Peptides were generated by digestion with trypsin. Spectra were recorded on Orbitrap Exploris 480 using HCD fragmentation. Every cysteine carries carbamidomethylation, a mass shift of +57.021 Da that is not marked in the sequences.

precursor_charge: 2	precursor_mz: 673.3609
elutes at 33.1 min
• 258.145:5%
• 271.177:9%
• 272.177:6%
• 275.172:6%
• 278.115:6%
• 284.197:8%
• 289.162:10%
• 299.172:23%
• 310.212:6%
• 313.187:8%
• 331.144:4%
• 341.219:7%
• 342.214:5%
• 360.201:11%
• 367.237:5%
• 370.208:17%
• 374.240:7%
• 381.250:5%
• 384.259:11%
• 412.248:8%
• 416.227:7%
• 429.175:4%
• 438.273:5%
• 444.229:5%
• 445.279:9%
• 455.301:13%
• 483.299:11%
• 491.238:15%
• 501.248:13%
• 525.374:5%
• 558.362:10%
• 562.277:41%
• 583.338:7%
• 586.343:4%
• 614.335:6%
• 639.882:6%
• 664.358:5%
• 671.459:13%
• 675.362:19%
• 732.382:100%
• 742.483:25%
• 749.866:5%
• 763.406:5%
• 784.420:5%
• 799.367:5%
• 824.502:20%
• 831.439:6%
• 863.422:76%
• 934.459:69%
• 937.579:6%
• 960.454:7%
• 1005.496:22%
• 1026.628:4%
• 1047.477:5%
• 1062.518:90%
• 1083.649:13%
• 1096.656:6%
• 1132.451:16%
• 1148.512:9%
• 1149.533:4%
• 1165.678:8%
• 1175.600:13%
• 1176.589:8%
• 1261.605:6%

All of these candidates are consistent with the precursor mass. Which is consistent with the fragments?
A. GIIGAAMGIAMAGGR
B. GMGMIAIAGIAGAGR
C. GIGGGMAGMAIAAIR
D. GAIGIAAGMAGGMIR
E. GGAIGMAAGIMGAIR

Candidate A: GIIGAAMGIAMAGGR. Matched fragment ions of the b and y series: 14 for A, 1 for B, 1 for C, 5 for D and 1 for E.

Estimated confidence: 99%
Fragment annotation:
289.162 y3
360.201 y4
491.238 y5
562.277 y6
675.362 y7
732.382 y8
863.422 y9
934.459 y10
1005.496 y11
1062.518 y12
1175.600 y13
284.197 b3
341.219 b4
614.335 b7
586.343 a7
664.358 parent-H2O++
313.187 int(IGAA)
331.144 int(GAAM)